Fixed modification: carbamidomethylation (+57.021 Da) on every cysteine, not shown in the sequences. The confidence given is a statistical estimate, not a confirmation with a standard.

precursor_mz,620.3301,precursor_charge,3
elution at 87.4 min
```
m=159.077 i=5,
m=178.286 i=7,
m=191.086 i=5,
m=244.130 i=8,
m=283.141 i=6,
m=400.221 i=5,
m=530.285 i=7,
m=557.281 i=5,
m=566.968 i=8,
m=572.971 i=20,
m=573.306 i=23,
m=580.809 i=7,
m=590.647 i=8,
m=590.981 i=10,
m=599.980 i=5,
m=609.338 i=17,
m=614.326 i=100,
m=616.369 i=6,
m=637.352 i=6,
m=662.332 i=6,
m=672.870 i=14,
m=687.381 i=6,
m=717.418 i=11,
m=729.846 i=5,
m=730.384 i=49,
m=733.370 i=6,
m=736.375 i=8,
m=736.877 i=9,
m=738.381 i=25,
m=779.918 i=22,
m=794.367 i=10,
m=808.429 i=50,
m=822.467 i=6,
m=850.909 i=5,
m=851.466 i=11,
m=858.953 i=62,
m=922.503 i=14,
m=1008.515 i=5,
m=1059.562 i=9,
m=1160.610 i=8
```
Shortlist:
1) AATGVDALTHAIEGYITR - 0.99
Modifications: none; Theoretical neutral mass: 1857.9585 Da; Mass error: +5.4 ppm; Explained intensity: 79%; Protein: Lactaldehyde reductase (fucO, P0A9S2); Location: 190-207; Taxon: Escherichia coli; Precursor neutral mass: 1857.968 Da; Order taken from the database: G14-R18
Interpreted peaks: 614.33 = p-H2O+++ | 858.95 = y16++ | 808.43 = y15++ | 730.38 = y13++ | 738.38 = y6 | 573.31 = y16+++ M+1 | 779.92 = y14++ | 572.97 = y16+++ | 609.34 = y5 | 922.50 = y8 | 672.87 = y12++ | 851.47 = y7 | 1059.56 = y9 | 1160.61 = y10 | 244.13 = b3 | 530.29 = y9++ | 580.81 = y10++ | 283.14 = b4-H2O | 637.35 = y11++ | 1008.52 = b11 | 159.08 = int(TG) | 400.22 = b5

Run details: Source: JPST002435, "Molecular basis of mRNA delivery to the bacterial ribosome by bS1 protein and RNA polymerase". Sample origin: Escherichia coli. Conditions of this sample: fraction: peptide SEC fraction 9. Proteolytic enzyme: trypsin. Mass spectrometer Orbitrap Fusion Lumos, fragmentation HCD.